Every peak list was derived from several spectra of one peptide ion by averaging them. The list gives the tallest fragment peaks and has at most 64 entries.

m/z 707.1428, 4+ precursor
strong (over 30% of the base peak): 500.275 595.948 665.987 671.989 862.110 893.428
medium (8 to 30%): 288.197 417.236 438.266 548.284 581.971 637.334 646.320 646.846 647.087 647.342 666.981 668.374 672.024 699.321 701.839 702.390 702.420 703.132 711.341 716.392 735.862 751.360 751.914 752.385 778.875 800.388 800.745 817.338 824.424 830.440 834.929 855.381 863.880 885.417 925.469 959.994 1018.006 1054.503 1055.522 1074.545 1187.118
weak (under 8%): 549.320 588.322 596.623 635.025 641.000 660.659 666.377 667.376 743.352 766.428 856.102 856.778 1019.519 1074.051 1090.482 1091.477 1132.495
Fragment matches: 288.197 [y2] | 417.236 [y3] | 548.284 [y4] | 711.341 [y5] | 824.424 [y6] | 925.469 [y7] | 1054.503 [y8] | 834.929 [y13^2+] | 959.994 [y15^2+] | 1074.051 [y17^2+] | 716.392 [y17^3+] | 1187.118 [y19^2+] | 862.110 [y21^3+] | 646.846 [y21^4+] | 637.334 [y10-NH3^2+] | 549.320 [b5-NH3] | 438.266 [int(PNLL)] | 666.377 [int(PNLLLD)] | 647.087 [y21^4+ M+1] | 647.342 [y21^4+ M+2] | 1055.522 [y8 M+1]
First choice: LKPNLLLDIHLHQHVETLYMEIR
Confidence: 99%
Formula: C129H209N35O34S | Theoretical neutral mass: 2824.5422 Da | Cleavages seen: 12 of 22 | Residues whose order the peaks leave open: L1-K2, P3-N4, L7-D8, I9-H10, L11-V15, I22-R23

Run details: Organism: Zea mays. Which fragmentation method? CID.